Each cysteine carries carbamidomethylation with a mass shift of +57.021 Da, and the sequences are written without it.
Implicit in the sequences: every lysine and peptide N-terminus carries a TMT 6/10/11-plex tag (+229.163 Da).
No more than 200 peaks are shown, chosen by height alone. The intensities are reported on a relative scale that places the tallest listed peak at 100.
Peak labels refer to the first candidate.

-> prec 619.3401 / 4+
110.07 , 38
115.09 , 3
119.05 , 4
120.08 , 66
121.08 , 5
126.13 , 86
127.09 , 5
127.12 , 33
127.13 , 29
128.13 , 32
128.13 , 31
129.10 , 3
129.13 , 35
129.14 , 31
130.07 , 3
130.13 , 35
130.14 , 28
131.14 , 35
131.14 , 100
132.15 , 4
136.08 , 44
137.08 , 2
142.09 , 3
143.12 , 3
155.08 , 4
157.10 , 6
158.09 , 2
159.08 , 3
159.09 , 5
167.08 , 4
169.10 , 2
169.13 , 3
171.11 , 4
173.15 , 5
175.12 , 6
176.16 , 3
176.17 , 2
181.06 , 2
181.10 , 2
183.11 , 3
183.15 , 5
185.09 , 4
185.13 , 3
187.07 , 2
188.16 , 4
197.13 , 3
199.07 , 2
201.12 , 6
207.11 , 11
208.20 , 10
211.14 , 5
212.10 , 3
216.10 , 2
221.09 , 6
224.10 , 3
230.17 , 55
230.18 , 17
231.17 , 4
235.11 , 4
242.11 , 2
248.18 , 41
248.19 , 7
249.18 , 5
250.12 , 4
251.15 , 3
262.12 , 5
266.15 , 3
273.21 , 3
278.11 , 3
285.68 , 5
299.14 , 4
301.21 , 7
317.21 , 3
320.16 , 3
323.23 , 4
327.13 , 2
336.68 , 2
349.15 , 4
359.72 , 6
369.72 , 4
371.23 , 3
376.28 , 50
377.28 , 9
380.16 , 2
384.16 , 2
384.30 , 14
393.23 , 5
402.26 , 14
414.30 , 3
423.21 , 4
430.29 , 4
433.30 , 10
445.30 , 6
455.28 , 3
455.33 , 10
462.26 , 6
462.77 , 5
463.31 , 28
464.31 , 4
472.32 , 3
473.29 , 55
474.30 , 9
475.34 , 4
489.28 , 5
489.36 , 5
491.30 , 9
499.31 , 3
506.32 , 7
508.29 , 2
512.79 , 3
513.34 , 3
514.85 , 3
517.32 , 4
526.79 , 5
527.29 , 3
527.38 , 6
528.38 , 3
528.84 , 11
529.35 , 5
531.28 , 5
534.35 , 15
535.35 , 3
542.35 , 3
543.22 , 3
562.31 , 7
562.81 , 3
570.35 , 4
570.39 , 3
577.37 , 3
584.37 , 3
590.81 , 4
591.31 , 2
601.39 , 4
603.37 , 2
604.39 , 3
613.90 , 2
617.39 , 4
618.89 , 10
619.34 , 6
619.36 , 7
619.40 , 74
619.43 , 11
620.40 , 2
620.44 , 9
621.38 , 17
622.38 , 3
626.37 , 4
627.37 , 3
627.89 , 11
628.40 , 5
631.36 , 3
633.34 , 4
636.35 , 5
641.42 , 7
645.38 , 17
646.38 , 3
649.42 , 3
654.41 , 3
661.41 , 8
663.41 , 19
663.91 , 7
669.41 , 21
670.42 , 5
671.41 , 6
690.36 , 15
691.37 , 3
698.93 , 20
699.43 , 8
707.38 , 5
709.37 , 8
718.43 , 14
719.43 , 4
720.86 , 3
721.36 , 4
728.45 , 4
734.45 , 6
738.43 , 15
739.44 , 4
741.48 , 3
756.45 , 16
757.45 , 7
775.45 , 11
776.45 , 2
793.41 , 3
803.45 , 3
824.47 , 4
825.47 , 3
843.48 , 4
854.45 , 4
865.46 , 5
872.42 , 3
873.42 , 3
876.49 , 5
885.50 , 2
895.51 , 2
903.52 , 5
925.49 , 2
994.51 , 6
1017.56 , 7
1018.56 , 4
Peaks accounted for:
131.14: tag reporter
126.13: tag reporter
120.08: imm. F
473.29: b3
230.17: tag ion
376.28: y1
136.08: imm. Y
131.14: tag reporter
130.13: tag reporter
129.13: tag reporter
127.12: tag reporter
128.13: tag reporter
128.13: tag reporter
129.14: tag reporter
127.13: tag reporter
463.31: y2
130.14: tag reporter
669.41: b5
621.38: y4
756.45: b6
534.35: y3
738.43: b6-H2O
718.43: y5
402.26: b2
775.45: y6
207.11: int. SF-CO
377.28: y1 isotope
474.30: b3 isotope
641.42: a5
1017.56: b8
757.45: b6 isotope
301.21: b1
221.09: int. YG
359.72: y5(2+)
201.12: int. VT
157.10: int. GV
619.34: parent(4+)
445.30: a3
876.49: y7
121.08: imm. F isotope
127.09: int. GP-CO
670.42: b5 isotope
903.52: b7
262.12: int. FN
231.17: tag ion isotope
250.12: int. NY-CO
167.08: int. PS-H2O
155.08: int. GP
570.35: b4
299.14: int. YY-CO
1018.56: b8 isotope
235.11: int. SF
185.09: int. PS
728.45: a6
349.15: int. SFN
464.31: y2 isotope
132.15: tag reporter isotope
739.44: b6-H2O isotope
719.43: y5 isotope
169.13: int. PV-CO
159.08: int. TG
183.11: int. VT-H2O
455.28: b3-H2O
273.21: a1
197.13: int. PV
622.38: y4 isotope
278.11: int. NY
535.35: y3 isotope
320.16: int. YGV
224.10: int. GPS-H2O
129.10: int. GV-CO
542.35: a4
776.45: y6 isotope
885.50: b7-H2O
242.11: int. GPS
327.13: int. YY
169.10: int. AP
137.08: imm. Y isotope
384.16: int. YYG
603.37: y4-H2O
Assignment: ATAPVSFNYYGVVTGPSASK
Estimated confidence: very strong, 99%
Next best: none
Calculated mass: 2473.3259 Da
Mass error: +2.2 ppm
Bond coverage: 15 of 19
Residues whose order the peaks leave open: Y9-V13

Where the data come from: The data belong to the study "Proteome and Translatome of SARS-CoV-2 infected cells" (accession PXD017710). Source organism: Homo sapiens. Peptides were produced with trypsin as the protease. Instrument used: Q Exactive HF. Fragmentation used: HCD.